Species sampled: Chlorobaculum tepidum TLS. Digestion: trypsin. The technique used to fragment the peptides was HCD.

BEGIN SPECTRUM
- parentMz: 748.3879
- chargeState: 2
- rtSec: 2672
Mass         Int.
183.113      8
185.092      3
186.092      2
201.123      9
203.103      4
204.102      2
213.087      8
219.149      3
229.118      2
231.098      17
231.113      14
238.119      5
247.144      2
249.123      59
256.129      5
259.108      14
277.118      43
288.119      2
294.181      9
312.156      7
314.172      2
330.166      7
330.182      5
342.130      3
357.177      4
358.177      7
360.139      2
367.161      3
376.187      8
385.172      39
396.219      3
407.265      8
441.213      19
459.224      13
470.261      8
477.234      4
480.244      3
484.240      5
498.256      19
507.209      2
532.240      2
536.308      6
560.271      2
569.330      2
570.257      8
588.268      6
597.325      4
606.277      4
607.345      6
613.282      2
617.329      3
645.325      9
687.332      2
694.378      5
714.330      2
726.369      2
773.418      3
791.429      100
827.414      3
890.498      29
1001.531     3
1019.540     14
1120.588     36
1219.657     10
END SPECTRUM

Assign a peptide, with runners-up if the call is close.
EFVTEVPSAEIFK
Conf.: confident, 99%

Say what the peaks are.
internal VT-H2O at 183.113 | internal PS at 185.092 | internal VT at 201.123 | internal TE-CO at 203.103 | internal TE-H2O at 213.087 | internal FV-CO at 219.149 | internal EV at 229.118 | internal TE at 231.098 | internal PSA-H2O at 238.119 | internal FV at 247.144 | a2 at 249.123 | internal PSA at 256.129 | b2-H2O at 259.108 | b2 at 277.118 | internal SAE at 288.119 | y2 at 294.181 | internal VTE-H2O at 312.156 | internal AEI at 314.172 | internal VTE at 330.166 | b3-H2O at 358.177 | b3 at 376.187 | internal PSAE at 385.172 | y7^2 at 396.219 | y3 at 407.265 | b4-H2O at 459.224 | b4 at 477.234 | internal PSAEI at 498.256 | y4 at 536.308 | b5-H2O at 588.268 | b5 at 606.277 | y5 at 607.345 | internal PSAEIF at 645.325 | b6-H2O at 687.332 | y6 at 694.378 | y7-H2O at 773.418 | y7 at 791.429 | y8 at 890.498 | y9-H2O at 1001.531 | y9 at 1019.540 | y10 at 1120.588 | y11 at 1219.657

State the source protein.
Aspartate-semialdehyde dehydrogenase (asd, Q8KB62), residues 55 to 67.

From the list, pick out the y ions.
y2, y3, y4, y5, y6, y7, y8, y9, y10 and y11.

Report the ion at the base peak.
m/z 791.429 is due to y7, that is, the last 7 residues (PSAEIFK), charge 1+.